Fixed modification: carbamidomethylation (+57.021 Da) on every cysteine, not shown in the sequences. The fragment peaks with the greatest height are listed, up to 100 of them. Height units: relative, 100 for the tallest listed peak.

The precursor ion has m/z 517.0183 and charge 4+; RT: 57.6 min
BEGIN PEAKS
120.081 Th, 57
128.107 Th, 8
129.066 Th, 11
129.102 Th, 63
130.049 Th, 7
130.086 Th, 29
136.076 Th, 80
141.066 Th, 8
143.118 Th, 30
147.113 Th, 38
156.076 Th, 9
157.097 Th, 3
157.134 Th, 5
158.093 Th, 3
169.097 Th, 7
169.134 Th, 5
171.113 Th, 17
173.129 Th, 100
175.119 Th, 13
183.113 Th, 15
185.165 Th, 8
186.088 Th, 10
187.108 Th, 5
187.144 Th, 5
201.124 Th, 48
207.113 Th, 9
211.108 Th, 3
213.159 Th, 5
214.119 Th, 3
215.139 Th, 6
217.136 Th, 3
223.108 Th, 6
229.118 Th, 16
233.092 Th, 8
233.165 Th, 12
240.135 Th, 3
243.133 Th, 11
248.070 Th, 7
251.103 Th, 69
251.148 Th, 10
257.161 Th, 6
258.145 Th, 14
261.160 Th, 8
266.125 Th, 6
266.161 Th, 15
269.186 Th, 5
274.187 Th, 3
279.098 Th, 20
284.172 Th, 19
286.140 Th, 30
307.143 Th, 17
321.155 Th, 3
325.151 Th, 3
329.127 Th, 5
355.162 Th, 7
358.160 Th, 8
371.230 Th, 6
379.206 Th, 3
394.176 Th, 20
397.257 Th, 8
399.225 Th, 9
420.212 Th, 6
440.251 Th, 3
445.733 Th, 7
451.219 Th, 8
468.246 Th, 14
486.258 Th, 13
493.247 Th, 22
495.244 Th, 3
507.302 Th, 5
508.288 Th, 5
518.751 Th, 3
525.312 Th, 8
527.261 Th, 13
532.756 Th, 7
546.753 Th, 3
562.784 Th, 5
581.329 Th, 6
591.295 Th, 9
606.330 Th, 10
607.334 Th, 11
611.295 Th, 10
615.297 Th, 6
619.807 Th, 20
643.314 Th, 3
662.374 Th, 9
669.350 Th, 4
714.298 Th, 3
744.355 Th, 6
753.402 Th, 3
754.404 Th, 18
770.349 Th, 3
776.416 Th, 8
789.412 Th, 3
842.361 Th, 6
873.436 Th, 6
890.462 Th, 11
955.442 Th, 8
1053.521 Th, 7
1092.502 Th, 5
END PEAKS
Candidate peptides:
#1 SIGLDLEVGGAYNNHQLHK 99%
Mods: none
Theoretical neutral mass: 2064.0389 Da
Precursor mass error: +2.5 ppm
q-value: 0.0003
Source protein: Outer membrane protein beta-barrel domain-containing protein (TDE_2308, Q73KB1)
Position in protein: 24-42
Residues the ladder does not order: S1-I2, L6-V8
Peak annotations: {"a2": 173.13, "Y immonium": 136.08, "y1-H2O": 129.10, "b2": 201.12, "y1": 147.11, "int GLD": 286.14, "int IG-CO": 143.12, "y1-NH3": 130.09, "y11++": 619.81, "y2": 284.17, "int IG": 171.11, "int LD": 229.12, "y2-H2O": 266.16, "b2-H2O": 183.11, "b5-H2O": 468.25, "b3": 258.15, "b5": 486.26, "y8++": 527.26, "int GA": 129.07, "y7": 890.46, "int LE": 243.13, "int GGA": 186.09, "y11-NH3++": 611.30, "int IGLD": 399.23, "y5": 662.37, "y10++": 591.30, "y6": 776.42, "y3": 397.26, "y4": 525.31, "int DLE": 358.16, "y8": 1053.52, "y7++": 445.73, "b4": 371.23, "int LE-CO": 215.14, "b6-H2O": 581.33, "int HQ": 266.13, "y7-NH3": 873.44, "y4-NH3": 508.29, "y4-H2O": 507.30, "y9++": 562.78, "int VGG": 214.12, "y8-NH3++": 518.75, "int VG": 157.10, "b3-H2O": 240.14}

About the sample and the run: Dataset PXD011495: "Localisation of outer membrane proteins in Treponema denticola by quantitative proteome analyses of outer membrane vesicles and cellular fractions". Sampled organism(s): Treponema denticola ATCC 35405. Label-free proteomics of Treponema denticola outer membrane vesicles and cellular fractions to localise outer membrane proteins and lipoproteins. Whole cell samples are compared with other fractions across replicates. The sample: strain: ATCC 35405. Protein digestion was performed with trypsin. Instrument: Q Exactive; fragmentation: HCD.